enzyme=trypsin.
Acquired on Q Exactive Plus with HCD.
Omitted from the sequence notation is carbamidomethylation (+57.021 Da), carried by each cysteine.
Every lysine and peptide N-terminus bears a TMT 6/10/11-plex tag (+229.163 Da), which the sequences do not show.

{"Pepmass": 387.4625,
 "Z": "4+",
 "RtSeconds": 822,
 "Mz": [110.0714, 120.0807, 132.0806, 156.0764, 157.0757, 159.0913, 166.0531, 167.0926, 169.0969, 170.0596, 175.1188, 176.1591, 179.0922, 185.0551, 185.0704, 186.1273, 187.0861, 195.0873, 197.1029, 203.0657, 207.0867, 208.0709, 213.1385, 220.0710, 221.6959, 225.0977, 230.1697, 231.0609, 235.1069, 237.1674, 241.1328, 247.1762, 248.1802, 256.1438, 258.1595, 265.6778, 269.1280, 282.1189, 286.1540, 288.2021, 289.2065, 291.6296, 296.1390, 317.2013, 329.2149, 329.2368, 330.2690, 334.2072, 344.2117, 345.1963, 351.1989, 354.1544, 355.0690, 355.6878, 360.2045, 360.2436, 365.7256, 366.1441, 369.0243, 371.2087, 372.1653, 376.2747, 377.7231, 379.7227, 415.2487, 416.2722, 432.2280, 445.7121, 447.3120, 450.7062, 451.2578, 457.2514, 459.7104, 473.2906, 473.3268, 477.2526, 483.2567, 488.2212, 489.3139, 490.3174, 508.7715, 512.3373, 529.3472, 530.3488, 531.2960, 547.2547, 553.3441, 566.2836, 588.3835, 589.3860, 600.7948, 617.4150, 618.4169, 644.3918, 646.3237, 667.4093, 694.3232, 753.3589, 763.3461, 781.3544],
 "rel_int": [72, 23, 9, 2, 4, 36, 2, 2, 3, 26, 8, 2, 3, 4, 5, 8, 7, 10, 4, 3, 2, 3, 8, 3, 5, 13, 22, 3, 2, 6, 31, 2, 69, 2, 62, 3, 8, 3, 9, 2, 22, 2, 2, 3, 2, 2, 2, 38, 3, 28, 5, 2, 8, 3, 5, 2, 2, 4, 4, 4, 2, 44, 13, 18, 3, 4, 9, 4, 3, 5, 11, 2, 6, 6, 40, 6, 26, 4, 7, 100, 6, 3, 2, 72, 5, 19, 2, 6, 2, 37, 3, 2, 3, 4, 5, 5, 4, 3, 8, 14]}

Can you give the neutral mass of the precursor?
The value is 1545.821 Da, the product of (m/z − 1.00728) and 4.

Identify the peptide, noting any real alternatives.
VSDDFSHGPK
P(correct): 99%

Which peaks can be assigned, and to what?
110.0714 = imm(H) | 120.0807 = imm(F) | 230.1697 = whole tag | 237.1674 = y2++ | 265.6778 = y3++ | 282.1189 = int SHG | 329.2368 = b1 | 334.2072 = y4++ | 354.1544 = int FSH-H2O | 372.1653 = int FSH | 376.2747 = y1 | 377.7231 = y5++ | 416.2722 = b2 | 451.2578 = y6++ | 473.3268 = y2 | 508.7715 = y7++ | 512.3373 = y3-H2O | 530.3488 = y3 | 531.2960 = b3 | 566.2836 = y8++ | 600.7948 = y9-H2O++ | 646.3237 = b4 | 667.4093 = y4